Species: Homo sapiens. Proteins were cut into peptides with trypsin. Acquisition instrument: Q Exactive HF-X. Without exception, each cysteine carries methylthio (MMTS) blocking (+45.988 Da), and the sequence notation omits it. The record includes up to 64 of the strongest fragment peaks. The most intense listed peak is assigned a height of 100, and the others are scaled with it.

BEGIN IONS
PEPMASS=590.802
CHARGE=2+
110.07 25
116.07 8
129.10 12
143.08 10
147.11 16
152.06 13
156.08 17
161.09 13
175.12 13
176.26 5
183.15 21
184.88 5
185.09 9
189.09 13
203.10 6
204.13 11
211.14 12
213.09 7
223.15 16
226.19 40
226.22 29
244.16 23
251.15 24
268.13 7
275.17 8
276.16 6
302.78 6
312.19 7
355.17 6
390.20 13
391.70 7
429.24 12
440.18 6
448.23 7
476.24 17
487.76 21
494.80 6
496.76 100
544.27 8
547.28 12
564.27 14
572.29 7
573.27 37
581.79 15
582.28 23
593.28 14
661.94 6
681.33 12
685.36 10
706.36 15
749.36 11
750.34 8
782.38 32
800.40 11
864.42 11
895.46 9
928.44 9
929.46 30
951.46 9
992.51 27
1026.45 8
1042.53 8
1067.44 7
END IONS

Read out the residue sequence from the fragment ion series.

Given a precursor m/z of 590.802 and a charge of 2+, the neutral mass equals 1179.589 Da.

y series, C-terminal residue first, counted from water plus a proton (19.018):
y1 147.11: +128.09 = K
y2 244.16: +97.05 = P
y4 429.24: +185.08 = a gap that may be A + N, or G + Q (this step gives no order)
y5 544.27: +115.03 = D
y6 681.33: +137.06 = H
y7 782.38: +101.05 = T
y8 895.46: +113.08 = L/I
y9 992.51: +97.05 = P
What is left from the last y ion to MH+: 188.09 = a gap that may be S + T (this step gives no order)

Combined: <gap 188.09>PLTHD<gap 185.08>PK. These steps give only the mass of each gap. L stands for leucine or isoleucine, which have the same mass.

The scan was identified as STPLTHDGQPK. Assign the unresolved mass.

- ST: calculated 188.080, observed 188.09
- GQ: calculated 185.080, observed 185.08
The peptide's calculated mass is 1179.588 Da.

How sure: secure, 99%
Explained peaks:
496.76	y9²⁺
782.38	y7
992.51	y9
110.07	imm. H
582.28	p-NH3²⁺
244.16	y2
487.76	y9-H2O²⁺
183.15	PL-CO internal
147.11	y1
581.79	p-H2O²⁺
189.09	b2
161.09	a2
547.28	y10²⁺
211.14	PL internal
129.10	y1-H2O
681.33	y6
429.24	y4
895.46	y8
544.27	y5
448.23	y8²⁺
268.13	b3-H2O
312.19	TPL internal